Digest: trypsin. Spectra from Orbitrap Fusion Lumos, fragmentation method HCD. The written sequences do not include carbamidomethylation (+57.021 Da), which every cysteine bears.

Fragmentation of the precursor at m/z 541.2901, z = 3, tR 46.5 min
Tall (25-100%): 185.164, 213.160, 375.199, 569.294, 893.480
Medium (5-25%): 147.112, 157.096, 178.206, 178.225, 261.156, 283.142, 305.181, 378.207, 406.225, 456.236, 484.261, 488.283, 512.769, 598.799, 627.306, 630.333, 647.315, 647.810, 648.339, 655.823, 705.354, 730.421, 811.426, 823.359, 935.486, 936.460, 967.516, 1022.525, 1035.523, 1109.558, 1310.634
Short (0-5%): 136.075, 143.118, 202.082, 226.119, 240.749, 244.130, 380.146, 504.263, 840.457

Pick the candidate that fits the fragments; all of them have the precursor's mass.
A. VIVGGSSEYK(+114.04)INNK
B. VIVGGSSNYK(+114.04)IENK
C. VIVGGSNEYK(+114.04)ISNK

A. The number of matched b and y ions is 14 for A, 10 for B and 9 for C.

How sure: 0.99
Peak identities: y1 +K at 147.11, y2 +N at 261.16, y3 +N at 375.20, y4 +I at 488.28, y5 +K(+114.04) at 730.42, y6 +Y at 893.48, y7 +E at 1022.53, y8 +S at 1109.56, y9²⁺ +S at 598.80, y10²⁺ +G at 627.31, y11 +G at 1310.63, y11²⁺ at 655.82, y12²⁺ +V at 705.35, b2 +VI at 213.16, y2-NH3 at 244.13, a2 at 185.16, precursor²⁺ at 811.43, int(VG) at 157.10, int(GGS) at 202.08, int(SEY) at 380.15, int(EYK(+114.04)I) at 648.34, immonium Y at 136.08